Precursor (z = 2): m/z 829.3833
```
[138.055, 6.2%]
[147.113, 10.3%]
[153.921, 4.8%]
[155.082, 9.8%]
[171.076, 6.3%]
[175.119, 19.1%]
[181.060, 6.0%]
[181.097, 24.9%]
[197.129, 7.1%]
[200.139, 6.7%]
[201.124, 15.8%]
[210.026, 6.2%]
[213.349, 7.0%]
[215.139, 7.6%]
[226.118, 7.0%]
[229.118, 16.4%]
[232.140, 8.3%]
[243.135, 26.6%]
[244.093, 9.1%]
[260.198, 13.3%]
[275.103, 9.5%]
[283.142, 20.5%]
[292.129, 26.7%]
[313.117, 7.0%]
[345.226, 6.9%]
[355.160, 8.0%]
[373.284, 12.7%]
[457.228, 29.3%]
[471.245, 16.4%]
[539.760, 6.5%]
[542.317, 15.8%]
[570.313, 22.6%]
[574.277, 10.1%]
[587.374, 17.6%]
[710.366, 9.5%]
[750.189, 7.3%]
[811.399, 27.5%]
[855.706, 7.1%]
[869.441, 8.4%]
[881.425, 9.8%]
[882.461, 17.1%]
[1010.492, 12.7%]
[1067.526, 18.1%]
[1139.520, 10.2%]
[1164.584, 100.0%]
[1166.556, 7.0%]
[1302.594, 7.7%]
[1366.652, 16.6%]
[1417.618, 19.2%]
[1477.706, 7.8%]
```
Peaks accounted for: 175.12 = y(1); 232.14 = y(2); 275.10 = b(2)-17; 283.14 = internal PGQ; 292.13 = b(2); 345.23 = y(3); 574.28 = y(11)-17^2; 710.37 = y(6); 811.40 = y(7); 882.46 = y(8); 1010.49 = y(9); 1067.53 = y(10); 1164.58 = y(11); 1366.65 = y(13)
Suggested sequence: YQSDPGQATAYMLGR (prob. 0.90)
Mods: none
Molecular formula: C71H108N20O24S
Precursor mass error: -2.7 ppm
Share of listed intensity explained: 42%
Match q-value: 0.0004
Precursor neutral mass: 1656.752 Da
Stretches of unproven order: Y1-Q2, S3-D4, A10-M12

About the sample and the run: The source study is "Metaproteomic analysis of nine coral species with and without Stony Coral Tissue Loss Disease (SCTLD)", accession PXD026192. Recorded for this sample: organism: Pseudodiploria strigosa; material: coral nubbin (tissue with skeleton). Protein digestion was performed with trypsin. The data come from Orbitrap Fusion Lumos.